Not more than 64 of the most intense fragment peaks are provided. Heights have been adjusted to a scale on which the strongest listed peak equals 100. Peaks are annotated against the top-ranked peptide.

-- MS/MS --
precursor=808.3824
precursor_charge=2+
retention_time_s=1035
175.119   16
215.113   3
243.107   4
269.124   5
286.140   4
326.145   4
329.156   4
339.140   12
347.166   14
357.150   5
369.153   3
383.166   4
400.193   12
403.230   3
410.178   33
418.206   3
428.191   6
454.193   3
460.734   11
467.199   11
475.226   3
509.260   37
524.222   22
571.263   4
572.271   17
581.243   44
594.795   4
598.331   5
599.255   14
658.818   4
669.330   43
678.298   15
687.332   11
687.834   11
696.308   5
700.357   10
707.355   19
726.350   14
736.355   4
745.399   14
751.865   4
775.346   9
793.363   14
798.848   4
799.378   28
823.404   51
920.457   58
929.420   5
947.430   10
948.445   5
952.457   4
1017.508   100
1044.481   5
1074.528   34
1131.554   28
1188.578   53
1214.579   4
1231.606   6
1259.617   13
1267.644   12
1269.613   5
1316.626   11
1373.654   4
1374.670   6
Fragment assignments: {"y1": 175.12, "a4": 215.11, "b4": 243.11, "int. GGGP": 269.12, "y3-H2O": 329.16, "b6-H2O": 339.14, "y3": 347.17, "b6": 357.15, "y4-H2O": 400.19, "b7-H2O": 410.18, "y4": 418.21, "b7": 428.19, "y10(2+)": 460.73, "b8-H2O": 467.20, "y5": 475.23, "y11(2+)": 509.26, "b9-H2O": 524.22, "y6": 572.27, "b10-H2O": 581.24, "y14(2+)": 594.80, "b10": 599.26, "y16(2+)": 658.82, "y7": 669.33, "b11-H2O": 678.30, "y17(2+)": 687.33, "y17(2+) M+1": 687.83, "b11": 696.31, "y8": 726.35, "b12-H2O": 775.35, "b12": 793.36, "p-H2O(2+)": 799.38, "y9": 823.40, "y10": 920.46, "b14-H2O": 929.42, "b14": 947.43, "y11": 1017.51, "b15": 1044.48, "y12": 1074.53, "y13": 1131.55, "y14": 1188.58, "y15": 1259.62, "b18": 1269.61, "y16": 1316.63, "y17": 1373.65}
Peptide: GGGAGGAGGGPPPGPPGAGDR
Reliability: 0.99
Chemical formula: C66H102N24O24 | Organism: Homo sapiens | Precursor neutral mass: 1614.750 Da

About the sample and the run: The analysed material came from Homo sapiens. Peptides were fragmented with HCD.